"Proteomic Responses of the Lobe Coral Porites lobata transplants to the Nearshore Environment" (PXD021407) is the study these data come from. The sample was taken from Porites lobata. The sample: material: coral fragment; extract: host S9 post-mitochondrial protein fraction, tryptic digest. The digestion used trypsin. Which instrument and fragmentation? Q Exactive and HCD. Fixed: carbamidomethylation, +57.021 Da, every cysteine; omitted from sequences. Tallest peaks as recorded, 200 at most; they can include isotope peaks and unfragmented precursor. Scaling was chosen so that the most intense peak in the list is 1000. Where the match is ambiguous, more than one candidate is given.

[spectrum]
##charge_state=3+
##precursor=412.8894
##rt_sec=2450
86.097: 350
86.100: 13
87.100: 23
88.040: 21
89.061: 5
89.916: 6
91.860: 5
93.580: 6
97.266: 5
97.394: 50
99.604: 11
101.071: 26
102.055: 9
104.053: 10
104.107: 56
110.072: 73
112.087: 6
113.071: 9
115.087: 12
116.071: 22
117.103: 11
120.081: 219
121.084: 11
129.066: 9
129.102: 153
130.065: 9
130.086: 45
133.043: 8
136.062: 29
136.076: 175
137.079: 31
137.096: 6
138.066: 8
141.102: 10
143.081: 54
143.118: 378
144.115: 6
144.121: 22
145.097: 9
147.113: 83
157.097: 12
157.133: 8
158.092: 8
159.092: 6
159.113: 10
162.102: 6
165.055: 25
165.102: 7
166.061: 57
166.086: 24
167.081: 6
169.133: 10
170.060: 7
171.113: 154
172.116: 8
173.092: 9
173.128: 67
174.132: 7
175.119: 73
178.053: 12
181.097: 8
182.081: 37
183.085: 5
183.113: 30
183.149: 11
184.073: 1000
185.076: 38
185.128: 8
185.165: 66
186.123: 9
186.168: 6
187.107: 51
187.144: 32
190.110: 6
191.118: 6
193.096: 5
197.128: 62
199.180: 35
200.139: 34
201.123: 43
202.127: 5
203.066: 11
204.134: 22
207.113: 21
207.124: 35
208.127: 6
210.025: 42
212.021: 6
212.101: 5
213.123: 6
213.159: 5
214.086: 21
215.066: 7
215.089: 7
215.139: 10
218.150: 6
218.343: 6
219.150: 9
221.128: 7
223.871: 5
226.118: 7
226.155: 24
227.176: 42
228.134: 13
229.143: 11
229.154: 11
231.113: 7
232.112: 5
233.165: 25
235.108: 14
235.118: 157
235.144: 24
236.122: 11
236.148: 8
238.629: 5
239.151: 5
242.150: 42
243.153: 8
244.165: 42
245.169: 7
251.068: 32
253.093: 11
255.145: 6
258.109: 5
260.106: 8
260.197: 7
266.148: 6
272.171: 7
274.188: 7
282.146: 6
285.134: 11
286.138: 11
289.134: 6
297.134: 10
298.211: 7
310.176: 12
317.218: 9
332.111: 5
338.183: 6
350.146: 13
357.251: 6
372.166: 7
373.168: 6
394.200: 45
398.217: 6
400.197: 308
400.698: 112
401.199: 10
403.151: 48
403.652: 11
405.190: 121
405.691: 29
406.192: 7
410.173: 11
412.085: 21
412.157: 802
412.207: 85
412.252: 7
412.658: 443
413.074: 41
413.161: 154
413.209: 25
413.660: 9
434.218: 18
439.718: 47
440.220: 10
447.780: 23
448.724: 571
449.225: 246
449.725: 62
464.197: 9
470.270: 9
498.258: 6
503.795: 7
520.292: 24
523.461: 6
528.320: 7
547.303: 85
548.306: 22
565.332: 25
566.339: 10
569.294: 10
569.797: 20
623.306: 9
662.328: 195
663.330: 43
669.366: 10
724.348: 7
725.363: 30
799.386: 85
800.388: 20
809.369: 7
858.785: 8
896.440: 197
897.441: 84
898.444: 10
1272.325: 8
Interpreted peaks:
  86.097 immonium L/I
  87.100 immonium L/I isotope
  88.040 immonium D
  101.071 immonium Q
  104.053 immonium M
  110.072 immonium H
  112.087 immonium R-NH3
  115.087 internal-AA-CO
  143.081 internal-AA
  143.118 a2
  144.121 a2 isotope
  158.092 y1-NH3
  169.133 internal-VP-CO
  171.113 b2
  172.116 b2 isotope
  175.119 y1
  197.128 internal-VP
  207.124 internal-PH-CO
  208.127 internal-PH-CO isotope
  232.112 internal-QM-CO
  235.118 internal-PH
  236.122 internal-PH isotope
  242.150 b3
  243.153 b3 isotope
  253.093 internal-HD
  260.106 internal-QM
  289.134 y2-NH3
  350.146 internal-PHD
  400.197 y6++
  400.698 y6++ isotope
  401.199 y6++ 2nd isotope
  434.218 y3
  439.718 y7-H2O++
  440.220 y7-H2O++ isotope
  448.724 y7++
  449.225 y7++ isotope
  449.725 y7++ 2nd isotope
  498.258 y8++
  547.303 y4
  548.306 y4 isotope
  569.294 y10++
  662.328 y5
  663.330 y5 isotope
  799.386 y6
  800.388 y6 isotope
  896.440 y7
  897.441 y7 isotope
  898.444 y7 2nd isotope
First choice: VAAVPHDLQMR
ID confidence: almost certain
Mods: none; Monoisotopic mass: 1235.6445 Da; Matched intensity: 41%; Backbone bonds with an ion: 9 of 10; From protein: malate synthase (PLOB_00011250, A0ABN8NE46); Residues: 73-83; Organism: Porites lobata; Precursor neutral mass: 1235.646 Da